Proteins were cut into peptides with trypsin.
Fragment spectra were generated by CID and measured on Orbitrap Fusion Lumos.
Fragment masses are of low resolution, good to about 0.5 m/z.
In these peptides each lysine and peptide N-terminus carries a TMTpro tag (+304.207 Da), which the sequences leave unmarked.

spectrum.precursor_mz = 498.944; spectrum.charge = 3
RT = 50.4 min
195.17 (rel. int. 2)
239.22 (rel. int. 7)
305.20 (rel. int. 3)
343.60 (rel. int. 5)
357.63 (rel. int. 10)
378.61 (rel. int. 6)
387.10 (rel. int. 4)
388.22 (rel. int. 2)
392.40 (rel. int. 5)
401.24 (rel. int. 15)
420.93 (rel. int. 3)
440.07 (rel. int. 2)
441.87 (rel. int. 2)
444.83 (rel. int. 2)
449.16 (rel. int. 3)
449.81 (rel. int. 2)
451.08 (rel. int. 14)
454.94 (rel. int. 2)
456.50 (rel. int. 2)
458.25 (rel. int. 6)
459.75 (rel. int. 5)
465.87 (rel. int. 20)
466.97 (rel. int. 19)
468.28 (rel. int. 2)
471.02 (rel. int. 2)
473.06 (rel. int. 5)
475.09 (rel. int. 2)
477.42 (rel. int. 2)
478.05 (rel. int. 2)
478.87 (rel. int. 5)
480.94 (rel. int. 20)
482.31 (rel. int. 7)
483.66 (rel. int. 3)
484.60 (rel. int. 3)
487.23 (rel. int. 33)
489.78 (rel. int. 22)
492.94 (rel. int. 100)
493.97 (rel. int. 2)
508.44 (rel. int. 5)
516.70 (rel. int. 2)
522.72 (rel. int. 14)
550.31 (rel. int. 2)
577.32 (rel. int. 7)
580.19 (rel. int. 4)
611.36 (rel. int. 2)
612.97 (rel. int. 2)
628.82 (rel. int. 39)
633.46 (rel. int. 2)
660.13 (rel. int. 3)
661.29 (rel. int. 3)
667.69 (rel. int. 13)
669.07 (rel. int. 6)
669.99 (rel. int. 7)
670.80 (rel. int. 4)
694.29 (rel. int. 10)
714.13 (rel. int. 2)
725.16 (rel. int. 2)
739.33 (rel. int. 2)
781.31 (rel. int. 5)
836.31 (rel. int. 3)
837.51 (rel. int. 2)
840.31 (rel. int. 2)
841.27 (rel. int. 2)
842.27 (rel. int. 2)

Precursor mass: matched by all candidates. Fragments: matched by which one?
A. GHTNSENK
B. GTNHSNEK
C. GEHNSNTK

B = GTNHSNEK.

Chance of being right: 98%
Assignments: 451.08 y1 | 580.19 y2 | 694.29 y3 | 781.31 y4 | 459.75 y5^2 | 516.70 y6^2 | 577.32 b3 | 357.63 b4^2 | 401.24 b5^2 | 458.25 b6^2 | 522.72 b7^2 | 492.94 p-H2O^3